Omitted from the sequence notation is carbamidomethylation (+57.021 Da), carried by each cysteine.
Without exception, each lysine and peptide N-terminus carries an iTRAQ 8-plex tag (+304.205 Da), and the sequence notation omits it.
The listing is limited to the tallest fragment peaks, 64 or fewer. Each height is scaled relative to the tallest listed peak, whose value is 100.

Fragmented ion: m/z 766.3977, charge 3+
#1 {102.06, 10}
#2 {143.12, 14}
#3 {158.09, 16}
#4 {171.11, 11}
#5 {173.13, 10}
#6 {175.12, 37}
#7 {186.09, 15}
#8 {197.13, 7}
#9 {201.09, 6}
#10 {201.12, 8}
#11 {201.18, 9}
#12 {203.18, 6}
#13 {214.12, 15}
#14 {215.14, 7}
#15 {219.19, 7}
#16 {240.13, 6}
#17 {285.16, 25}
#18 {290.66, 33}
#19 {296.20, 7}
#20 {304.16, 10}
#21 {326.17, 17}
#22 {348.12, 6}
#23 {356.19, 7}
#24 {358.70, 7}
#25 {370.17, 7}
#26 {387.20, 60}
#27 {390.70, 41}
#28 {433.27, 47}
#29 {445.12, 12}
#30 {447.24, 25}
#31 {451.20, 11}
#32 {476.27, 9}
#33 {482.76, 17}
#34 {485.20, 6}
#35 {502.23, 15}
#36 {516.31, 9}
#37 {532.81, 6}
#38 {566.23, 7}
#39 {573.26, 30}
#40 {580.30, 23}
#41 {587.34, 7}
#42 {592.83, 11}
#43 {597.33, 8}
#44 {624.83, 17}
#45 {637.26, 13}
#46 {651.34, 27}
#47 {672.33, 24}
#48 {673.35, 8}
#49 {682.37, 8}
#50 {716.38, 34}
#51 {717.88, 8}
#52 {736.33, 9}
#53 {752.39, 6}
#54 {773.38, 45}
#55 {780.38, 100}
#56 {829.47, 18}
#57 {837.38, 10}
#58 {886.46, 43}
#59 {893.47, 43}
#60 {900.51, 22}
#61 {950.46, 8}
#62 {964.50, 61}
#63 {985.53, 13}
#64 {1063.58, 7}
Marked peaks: y1 (175.12) | y2 (304.16) | y3 (451.20) | y4 (566.23) | y5 (637.26) | y6 (736.33) | y7 (837.38) | y8 (950.46) | b1 (433.27) | b2 (580.30) | b3 (651.34) | b4 (780.38) | b5 (893.47) | b6 (964.50) | b7 (1063.58) | y1-NH3 (158.09) | y3-CH4SO (387.20) | y4-CH4SO (502.23) | y5-CH4SO (573.26) | y6-CH4SO (672.33) | y7-CH4SO (773.38) | y8-CH4SO (886.46) | y9-CH4SO (985.53) | b2-CH4SO (516.31) | b3-CH4SO (587.34) | b4-CH4SO (716.38) | b5-CH4SO (829.47) | b6-CH4SO (900.51) | a4 (752.39) | int(AVN) (285.16) | int(M(+15.99)AE) (348.12) | int(AVNA) (356.19) | imm. E (102.06)
Proposed peptide: QM(+15.99)AEIAVNAVLTVADM(+15.99)ER - very high, 99%
Modifications: oxidation on M2 and oxidation on M16; Formula: C89[13C]7H165N26[15N]O33S2; Monoisotopic mass: 2296.1710 Da; Share of listed intensity explained: 68%; Bond coverage: 15 of 17; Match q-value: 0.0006; Precursor neutral mass: 2296.171 Da

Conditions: Biological source: Rattus rattus. Recorded for this sample: material: INS-1E insulinoma cells; strain: INS-1E. Digested with trypsin. For these measurements the instrument was LTQ Orbitrap Velos and fragmentation was done by HCD.